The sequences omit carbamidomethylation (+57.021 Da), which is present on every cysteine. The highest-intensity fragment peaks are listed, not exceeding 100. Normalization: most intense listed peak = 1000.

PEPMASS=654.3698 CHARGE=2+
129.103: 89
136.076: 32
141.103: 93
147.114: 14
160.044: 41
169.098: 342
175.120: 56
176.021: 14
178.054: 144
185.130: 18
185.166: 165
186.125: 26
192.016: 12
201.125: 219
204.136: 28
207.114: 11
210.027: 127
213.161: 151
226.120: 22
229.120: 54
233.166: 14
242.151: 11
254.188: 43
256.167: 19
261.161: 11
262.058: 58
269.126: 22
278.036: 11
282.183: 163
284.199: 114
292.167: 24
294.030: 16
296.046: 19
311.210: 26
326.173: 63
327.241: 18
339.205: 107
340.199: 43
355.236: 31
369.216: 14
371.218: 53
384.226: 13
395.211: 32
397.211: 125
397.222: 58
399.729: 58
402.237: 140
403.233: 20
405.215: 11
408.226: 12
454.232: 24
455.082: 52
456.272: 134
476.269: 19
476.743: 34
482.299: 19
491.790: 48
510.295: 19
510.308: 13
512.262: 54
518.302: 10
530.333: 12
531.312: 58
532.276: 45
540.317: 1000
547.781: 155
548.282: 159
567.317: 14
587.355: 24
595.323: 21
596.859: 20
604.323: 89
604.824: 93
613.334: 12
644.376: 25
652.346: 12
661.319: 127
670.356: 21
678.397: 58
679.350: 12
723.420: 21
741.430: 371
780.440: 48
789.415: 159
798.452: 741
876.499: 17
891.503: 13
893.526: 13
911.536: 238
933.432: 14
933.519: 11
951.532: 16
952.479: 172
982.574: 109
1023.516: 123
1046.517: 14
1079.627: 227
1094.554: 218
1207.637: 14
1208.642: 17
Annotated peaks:
147.114,y1 +K
204.136,y2 +G
402.237,y4 +PT
530.333,y5 +K
587.355,y6 +G
644.376,y7 +G
741.430,y8 +P
371.218,y8^2
798.452,y9 +G
399.729,y9^2
911.536,y10 +I
456.272,y10^2
982.574,y11 +A
491.790,y11^2
1079.627,y12 +P
540.317,y12^2
596.859,y13^2 +I
229.120,b2 +DI
326.173,b3 +P
397.211,b4 +A
510.295,b5 +I
567.317,b6 +G
129.103,y1-H2O
186.125,y2-H2O
384.226,y4-H2O
723.420,y8-H2O
780.440,y9-H2O
893.526,y10-H2O
531.312,y12-H2O^2
201.125,a2
369.216,a4
482.299,a5
141.103,internal PA-CO
169.098,internal PA
185.130,internal AI
242.151,internal AIG
269.126,internal GPGG
282.183,internal IPA
339.205,internal PAIG
340.199,internal PGGK
Candidate: DIPAIGPGGKPTGK
Confidence in the match: almost certain, 99%
PTMs: none; Precursor error: +0.4 ppm; Matched intensity: 61%; Protein: Putative oxygen sensitive ribonucleoside triphosphate reductase NrdD (nrdD, Q1PZG5); Protein's organism: Kuenenia stuttgartiensis; Stretches of unproven order: P11-T12

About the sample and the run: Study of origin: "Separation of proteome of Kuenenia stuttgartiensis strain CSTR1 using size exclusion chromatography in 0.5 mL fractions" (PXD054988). Sample source (organism): Candidatus Kuenenia stuttgartensis. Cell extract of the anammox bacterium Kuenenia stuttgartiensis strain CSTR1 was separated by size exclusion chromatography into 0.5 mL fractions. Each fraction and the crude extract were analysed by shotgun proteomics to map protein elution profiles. French press lysis, SEC (Superdex 200, 100 mM ammonium bicarbonate), GAPDH internal standard, DTT/IAA, trypsin digestion, C18 desalting, nano-LC-MS/MS on Orbitrap Fusion, 60 min gradient. Sample details: run type: fraction series; strain: CSTR1; material: cell extract; extract: size exclusion fraction F3 (0.5 mL); fraction: F3. The protein sample was treated with trypsin for digestion. Precursors were fragmented using HCD; instrument: Orbitrap Fusion.